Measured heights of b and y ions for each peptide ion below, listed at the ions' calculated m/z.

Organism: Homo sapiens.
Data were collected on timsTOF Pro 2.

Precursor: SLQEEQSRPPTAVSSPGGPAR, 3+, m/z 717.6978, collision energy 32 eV
329.1819	686	b3
449.7407	592	y10²⁺
457.2518	366	y5
458.2245	313	b4
479.7331	498	b8²⁺
528.2595	546	b9²⁺
554.3045	303	y6
576.7858	689	b10²⁺
587.2672	463	b5
597.3173	647	y13²⁺
641.3365	296	y7
675.3679	383	y14²⁺
712.3624	720	b13²⁺
715.3257	710	b6
718.8839	592	y15²⁺
728.3686	327	y8
755.8784	581	b14²⁺
782.9131	439	y16²⁺
802.3577	519	b7
827.4370	487	y9
847.4344	411	y17²⁺
847.9208	710	b16²⁺
898.4741	331	y10
911.9557	999	y18²⁺
958.4589	320	b8
975.9850	421	y19²⁺
1193.6273	244	y13

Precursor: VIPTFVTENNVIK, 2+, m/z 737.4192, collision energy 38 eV
260.1969	887	y2
359.2653	405	y3
473.3082	517	y4
587.3511	640	y5
657.3970	247	b6
716.3937	488	y6
817.4414	999	y7
916.5098	711	y8
1063.5782	688	y9
1115.5731	729	b10
1164.6259	500	y10
1214.6416	552	b11
1261.6787	500	y11

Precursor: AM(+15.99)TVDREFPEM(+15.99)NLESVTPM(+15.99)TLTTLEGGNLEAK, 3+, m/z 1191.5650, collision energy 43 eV
460.2766	78	y4
631.3409	367	y6
688.3624	999	y7
795.9058	86	y15²⁺
817.4050	851	y8
966.4349	484	b8

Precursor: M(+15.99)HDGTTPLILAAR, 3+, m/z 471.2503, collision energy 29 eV
285.1016	178	b2
317.1932	346	y3
330.1263	195	b6²⁺
400.1285	287	b3
430.2773	596	y4
457.1500	279	b4
543.3613	999	y5
558.1977	250	b5
656.4454	370	y6
659.2454	272	b6
753.4981	481	y7
869.3822	252	b8
982.4662	172	b9

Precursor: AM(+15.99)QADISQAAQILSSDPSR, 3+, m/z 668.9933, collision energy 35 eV
347.1384	364	b3
359.2037	636	y3
418.1755	579	b4
474.2307	607	y4
533.2025	488	b5
561.2627	879	y5
636.8307	180	y12²⁺
646.2865	903	b6
648.2947	915	y6
680.3468	448	y13²⁺
733.3185	416	b7
761.3788	999	y7
861.3771	556	b8
874.4629	340	y8
932.4142	392	b9
1002.5214	416	y9
1003.4513	431	b10
1073.5586	587	y10
1131.5099	368	b11

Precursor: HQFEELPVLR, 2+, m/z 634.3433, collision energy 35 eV
266.1248	910	b2
387.2714	659	y3
413.1932	720	b3
484.3242	737	y4
542.2358	714	b4
597.4083	564	y5
671.2784	949	b5
726.4509	675	y6
784.3624	619	b6
855.4935	653	y7
980.4836	452	b8
1002.5618	999	y8
1130.6205	357	y9